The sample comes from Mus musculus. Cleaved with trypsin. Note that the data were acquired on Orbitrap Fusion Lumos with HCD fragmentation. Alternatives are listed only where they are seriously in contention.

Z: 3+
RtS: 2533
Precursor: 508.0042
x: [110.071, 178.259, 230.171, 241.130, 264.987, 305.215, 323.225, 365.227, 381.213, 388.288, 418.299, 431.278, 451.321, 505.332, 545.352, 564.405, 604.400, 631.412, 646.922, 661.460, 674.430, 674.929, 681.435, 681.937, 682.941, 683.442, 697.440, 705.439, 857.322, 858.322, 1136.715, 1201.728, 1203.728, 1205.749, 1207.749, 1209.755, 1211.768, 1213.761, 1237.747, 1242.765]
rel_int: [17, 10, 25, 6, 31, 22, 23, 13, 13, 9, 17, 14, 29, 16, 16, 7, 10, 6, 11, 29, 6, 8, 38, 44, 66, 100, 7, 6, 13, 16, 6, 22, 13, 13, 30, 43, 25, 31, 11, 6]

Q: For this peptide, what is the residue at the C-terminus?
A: K, that is, lysine.

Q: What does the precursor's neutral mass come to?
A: Computed: 1520.991 Da. Method: (m/z − 1.00728) × 3.

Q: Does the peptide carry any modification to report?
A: Yes. To report: a TMTpro tag on the N-terminus and a TMTpro tag on K8.

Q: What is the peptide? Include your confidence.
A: [TMTpro]-ISVTRPLK[TMTpro]
Probability correct: 99%

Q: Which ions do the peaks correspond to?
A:
305.215: whole tag
418.299: b1
431.278: b5++
451.321: y1
505.332: b2
564.405: y2
604.400: b3
661.460: y3

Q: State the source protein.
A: Complement factor B (Cfb, P04186), residues 496 to 503; number of other genes with the same peptide: 1.

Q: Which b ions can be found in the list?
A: b1, b2, b3 and b5.